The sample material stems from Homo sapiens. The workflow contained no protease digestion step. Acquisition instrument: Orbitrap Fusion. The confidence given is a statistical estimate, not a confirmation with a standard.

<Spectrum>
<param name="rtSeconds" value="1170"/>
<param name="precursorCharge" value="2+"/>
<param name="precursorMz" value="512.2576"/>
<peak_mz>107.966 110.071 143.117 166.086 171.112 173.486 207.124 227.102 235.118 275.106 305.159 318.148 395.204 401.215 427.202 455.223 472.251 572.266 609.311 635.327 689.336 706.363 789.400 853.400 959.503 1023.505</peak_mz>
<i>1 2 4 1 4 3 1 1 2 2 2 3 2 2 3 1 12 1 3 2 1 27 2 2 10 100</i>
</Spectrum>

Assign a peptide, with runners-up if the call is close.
{"AVM(ox)PHPERA": 0.99}

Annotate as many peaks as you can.
110.071 (imm H); 143.117 (a(2)); 171.112 (b(2)); 305.159 (y(5)^2+); 318.148 (b(3)); 395.204 (y(7)-CH4SO^2+); 427.202 (y(7)^2+); 455.223 (y(4)-NH3); 472.251 (y(4)); 609.311 (y(5)); 689.336 (y(6)-NH3); 706.363 (y(6)); 789.400 (y(7)-CH4SO); 853.400 (y(7)); 1023.505 (p)

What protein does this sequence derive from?
Phosphoribosylformylglycinamidine synthase (PFAS, O15067), residues 1293 to 1301.

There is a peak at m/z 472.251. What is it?
The ion observed at m/z 472.251 is y(4). It represents the last 4 residues (PERA), charge 1+.